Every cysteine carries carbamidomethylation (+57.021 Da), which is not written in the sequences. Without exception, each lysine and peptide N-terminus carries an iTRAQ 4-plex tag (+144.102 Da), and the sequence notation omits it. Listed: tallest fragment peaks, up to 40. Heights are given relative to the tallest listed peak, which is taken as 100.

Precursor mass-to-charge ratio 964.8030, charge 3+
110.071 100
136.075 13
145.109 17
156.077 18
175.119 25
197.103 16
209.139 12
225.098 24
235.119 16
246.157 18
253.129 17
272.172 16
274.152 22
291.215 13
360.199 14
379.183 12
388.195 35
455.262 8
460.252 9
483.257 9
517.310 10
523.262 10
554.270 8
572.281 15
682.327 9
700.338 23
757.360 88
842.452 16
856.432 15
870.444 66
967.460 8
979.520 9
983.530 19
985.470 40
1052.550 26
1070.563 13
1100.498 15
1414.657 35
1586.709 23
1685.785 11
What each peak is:
  175.119 y(1) +R
  360.199 y(3) +AN
  523.262 y(4) +Y
  379.183 y(6)^2 +SF
  856.432 y(7) +V
  985.470 y(8) +E
  1100.498 y(9) +D
  1414.657 y(13)
  1586.709 y(15) +GN[Deamidated]
  1685.785 y(16) +V
  274.152 b(1) +E
  388.195 b(2) +N
  572.281 b(4) +PS
  700.338 b(5) +Q
  757.360 b(6) +G
  870.444 b(7) +L
  983.530 b(8) +I
  1070.563 b(9) +S
  967.460 y(8)-18
  554.270 b(4)-18
  682.327 b(5)-18
  1052.550 b(9)-18
  246.157 a(1)
  842.452 a(7)
  197.103 int(SH-28)
  225.098 int(SH)
  483.257 int(PSQGL)
  110.071 imm(H)
  136.075 imm(Y)
  145.109 whole tag
Best hit: ENPSQGLISHVGN[Deamidated]GGSIDEVSFYANR
Match probability: 98%
Next best: none close
Mods: deamidation on N13
Elemental formula: C121[13C]3H190N35[15N]O44
Theoretical neutral mass: 2891.3808 Da
Precursor error: +2.2 ppm
Backbone bonds with an ion: 18 of 25
Order not shown by the fragments: P3-S4, G12-N13, G14-I17, S21-F22, A24-N25

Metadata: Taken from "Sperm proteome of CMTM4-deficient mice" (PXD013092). The sample material stems from Mus musculus. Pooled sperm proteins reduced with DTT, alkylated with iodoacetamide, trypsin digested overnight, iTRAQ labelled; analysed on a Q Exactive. Proteolytic enzyme: trypsin. For these measurements the instrument was Q Exactive.